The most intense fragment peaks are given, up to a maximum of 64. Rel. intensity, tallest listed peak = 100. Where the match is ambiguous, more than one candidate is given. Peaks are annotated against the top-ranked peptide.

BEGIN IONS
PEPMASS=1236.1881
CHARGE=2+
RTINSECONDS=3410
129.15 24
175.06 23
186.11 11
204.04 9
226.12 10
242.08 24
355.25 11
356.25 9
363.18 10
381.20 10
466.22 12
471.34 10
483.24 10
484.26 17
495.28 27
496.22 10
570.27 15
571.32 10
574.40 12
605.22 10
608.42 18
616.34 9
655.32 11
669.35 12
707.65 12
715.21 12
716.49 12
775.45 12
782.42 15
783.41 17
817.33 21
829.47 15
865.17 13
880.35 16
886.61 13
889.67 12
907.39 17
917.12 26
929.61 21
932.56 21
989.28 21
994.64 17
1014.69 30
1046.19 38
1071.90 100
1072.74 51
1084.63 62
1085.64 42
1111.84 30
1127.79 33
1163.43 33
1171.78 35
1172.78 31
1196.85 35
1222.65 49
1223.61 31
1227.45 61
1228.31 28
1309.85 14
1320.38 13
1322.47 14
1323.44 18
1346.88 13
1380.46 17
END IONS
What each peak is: y3 +YAK at 381.20; y4 +N at 495.28; y5 +L at 608.42; y17^2 at 994.64; b2 +LQ at 242.08; b3 +I at 355.25; b4 +E at 484.26; b7 +LGK at 782.42; b8 +F at 929.61; b16^2 at 932.56; b17^2 +L at 989.28; b18^2 +N at 1046.19; b19^2 +Y at 1127.79; b20^2 +A at 1163.43; y1-18 at 129.15; y3-18 at 363.18; b4-18 at 466.22; precursor-18^2 at 1227.45; y4 iso1 at 496.22
Proposed peptide: LQIELGKFKAEHDQLLLNYAK (confident)
Monoisotopic mass: 2470.3584 Da
Organism: Mus musculus
Measured neutral mass: 2470.362 Da
Residues the ladder does not order: L1-Q2, L5-K7, K9-L16

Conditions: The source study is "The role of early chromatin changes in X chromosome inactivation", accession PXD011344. The specimen is from Mus musculus. Recorded for this sample: strain: TX1072 female embryonic stem cell line or derived clone; material: embryonic stem cell nuclear extract; extract: anti-FLAG immunoprecipitation, on-bead digest. Proteolysis was carried out with trypsin. The instrument in this experiment was Orbitrap Fusion; ions were fragmented by HCD. Expect fragment mass errors of up to 0.5 m/z.